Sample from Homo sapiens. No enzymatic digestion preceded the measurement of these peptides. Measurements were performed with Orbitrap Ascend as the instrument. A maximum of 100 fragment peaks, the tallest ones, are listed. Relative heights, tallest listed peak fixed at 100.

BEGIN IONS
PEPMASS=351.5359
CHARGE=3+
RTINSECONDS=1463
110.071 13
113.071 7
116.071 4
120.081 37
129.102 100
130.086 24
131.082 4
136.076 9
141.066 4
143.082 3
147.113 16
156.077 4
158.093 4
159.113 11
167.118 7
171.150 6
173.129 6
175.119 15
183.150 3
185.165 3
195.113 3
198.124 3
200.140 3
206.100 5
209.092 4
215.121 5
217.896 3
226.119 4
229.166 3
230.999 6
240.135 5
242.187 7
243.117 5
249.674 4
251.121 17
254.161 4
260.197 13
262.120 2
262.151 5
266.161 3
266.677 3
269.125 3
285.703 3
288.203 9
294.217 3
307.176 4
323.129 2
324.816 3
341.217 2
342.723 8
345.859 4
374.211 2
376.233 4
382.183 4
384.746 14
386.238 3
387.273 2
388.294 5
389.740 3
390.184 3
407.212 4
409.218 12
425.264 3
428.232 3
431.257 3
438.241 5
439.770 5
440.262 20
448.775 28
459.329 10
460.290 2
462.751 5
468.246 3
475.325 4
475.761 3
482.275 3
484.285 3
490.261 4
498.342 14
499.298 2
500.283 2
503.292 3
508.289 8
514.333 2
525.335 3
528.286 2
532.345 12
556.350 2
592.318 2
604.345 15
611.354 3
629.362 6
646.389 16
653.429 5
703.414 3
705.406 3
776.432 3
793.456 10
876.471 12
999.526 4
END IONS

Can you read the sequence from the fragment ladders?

In neutral form, the 3+ precursor at m/z 351.5359 has a mass of 1051.586 Da.

y ions in order from the C-terminus, measured from water plus a proton (19.018):
y1 147.113: +128.095 = K
y2 260.197: +113.084 = L/I
y3 388.294: +128.097 = K
y4 475.325: +87.031 = S
y5 532.345: +57.020 = G
y6 646.389: +114.044 = N
y7 793.456: +147.067 = F
Remainder from the last y ion to MH+: 259.14 = a gap that may be K + M (this step gives no order)

So far the sequence reads (259.14 Da)FNGSKLK, with masses in place of the unread parts. Each L may be isoleucine.

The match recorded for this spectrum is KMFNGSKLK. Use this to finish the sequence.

259.14 Da is KM, whose residues add up to 259.135.
Peptide mass: 1051.585 Da (calculated).

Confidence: 0.99
Peak assignments: 120.081 Imm-F, 129.102 y1-H2O, 130.086 y1-NH3, 147.113 y1, 242.187 y2-H2O, 243.117 b2-NH3, 260.197 y2, 266.677 y5 2+, 345.859 precursor-NH3 3+, 386.238 int. GSKL, 388.294 y3, 390.184 b3-NH3, 407.212 b3, 462.751 y8 2+, 475.325 y4, 514.333 y5-H2O, 532.345 y5, 629.362 y6-NH3, 646.389 y6, 776.432 y7-NH3, 793.456 y7